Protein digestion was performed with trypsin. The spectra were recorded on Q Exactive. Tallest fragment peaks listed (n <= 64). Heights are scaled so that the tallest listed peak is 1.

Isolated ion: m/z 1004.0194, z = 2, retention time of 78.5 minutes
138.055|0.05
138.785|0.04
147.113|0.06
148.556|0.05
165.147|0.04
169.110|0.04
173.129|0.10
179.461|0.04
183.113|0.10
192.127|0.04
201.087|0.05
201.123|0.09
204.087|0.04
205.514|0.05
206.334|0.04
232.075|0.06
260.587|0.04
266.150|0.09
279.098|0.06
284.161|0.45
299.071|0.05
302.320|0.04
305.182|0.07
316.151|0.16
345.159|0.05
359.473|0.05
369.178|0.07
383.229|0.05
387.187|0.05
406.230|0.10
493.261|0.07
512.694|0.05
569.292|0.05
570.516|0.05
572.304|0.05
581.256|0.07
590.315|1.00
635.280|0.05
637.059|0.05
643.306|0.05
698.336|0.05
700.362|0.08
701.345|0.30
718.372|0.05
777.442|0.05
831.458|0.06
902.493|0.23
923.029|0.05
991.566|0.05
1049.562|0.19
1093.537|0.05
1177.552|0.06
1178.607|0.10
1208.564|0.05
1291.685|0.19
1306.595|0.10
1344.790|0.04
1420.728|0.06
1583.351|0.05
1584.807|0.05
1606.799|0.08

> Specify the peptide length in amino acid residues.
Residues: 19.

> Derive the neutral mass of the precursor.
Evaluating 2 × (m/z − 1.00728) gives 2006.024 Da.

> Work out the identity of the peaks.
590.315 is y6, 284.161 is b3-H2O, 701.345 is y7-NH3, 902.493 is y9, 1049.562 is y10, 1291.685 is y12, 316.151 is internal-TVD, 1178.607 is y11, 406.230 is y4, 183.113 is b2-H2O, 173.129 is a2, 201.123 is b2, 700.362 is y7-H2O, 1606.799 is y15, 305.182 is y3, 493.261 is y5, 1420.728 is y13, 147.113 is y1, 831.458 is y8, 718.372 is y7, 569.292 is b6-H2O, 387.187 is internal-TVDA, 201.087 is internal-AE, 698.336 is b7-H2O, 572.304 is y6-H2O, 383.229 is b4-H2O

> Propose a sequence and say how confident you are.
VTTVDAELEFAIQPSTTGK (confidence 99%)

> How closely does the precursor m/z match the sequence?
The calculated m/z equals 1004.0177; accordingly, the error equals +1.7 ppm.

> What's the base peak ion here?
The ion y6 accounts for m/z 590.315: the last 6 residues (PSTTGK), charge 1+.

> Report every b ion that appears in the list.
b2.